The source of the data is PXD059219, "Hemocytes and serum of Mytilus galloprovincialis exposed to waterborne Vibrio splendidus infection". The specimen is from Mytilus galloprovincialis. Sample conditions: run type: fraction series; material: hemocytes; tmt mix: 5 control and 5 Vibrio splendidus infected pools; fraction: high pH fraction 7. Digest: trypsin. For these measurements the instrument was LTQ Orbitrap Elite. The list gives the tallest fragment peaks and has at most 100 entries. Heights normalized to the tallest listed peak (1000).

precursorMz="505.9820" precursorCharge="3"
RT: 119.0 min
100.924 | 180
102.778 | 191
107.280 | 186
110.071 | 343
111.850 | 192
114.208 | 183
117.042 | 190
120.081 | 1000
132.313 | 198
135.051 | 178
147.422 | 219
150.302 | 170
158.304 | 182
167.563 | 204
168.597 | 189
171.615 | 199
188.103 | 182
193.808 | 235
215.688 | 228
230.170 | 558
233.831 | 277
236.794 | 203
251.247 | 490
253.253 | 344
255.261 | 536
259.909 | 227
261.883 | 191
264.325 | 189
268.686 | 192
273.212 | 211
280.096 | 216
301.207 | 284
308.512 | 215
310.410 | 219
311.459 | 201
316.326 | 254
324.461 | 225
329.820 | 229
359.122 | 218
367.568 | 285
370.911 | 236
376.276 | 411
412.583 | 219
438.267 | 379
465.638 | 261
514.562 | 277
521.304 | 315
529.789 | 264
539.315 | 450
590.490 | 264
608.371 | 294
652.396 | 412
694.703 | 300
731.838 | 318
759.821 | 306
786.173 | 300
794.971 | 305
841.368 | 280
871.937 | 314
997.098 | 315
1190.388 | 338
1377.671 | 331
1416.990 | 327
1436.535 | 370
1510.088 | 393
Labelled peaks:
110.071  imm H
120.081  imm F
230.170  intact tag
273.212  a1
301.207  b1
376.276  y1
438.267  b2
521.304  b7++
539.315  b3
608.371  y8++
652.396  b4
Match: (tmt)-AHTLLEFVK(tmt)
Probability: 0.95
Mods: a TMT 6/10/11-plex tag on the N-terminus and a TMT 6/10/11-plex tag on K9 | Monoisotopic mass: 1514.9226 Da | Precursor error: +1.0 ppm | Matched intensity: 25% | Bond coverage: 6 of 8 | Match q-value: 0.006 | Stretches of unproven order: L5-F7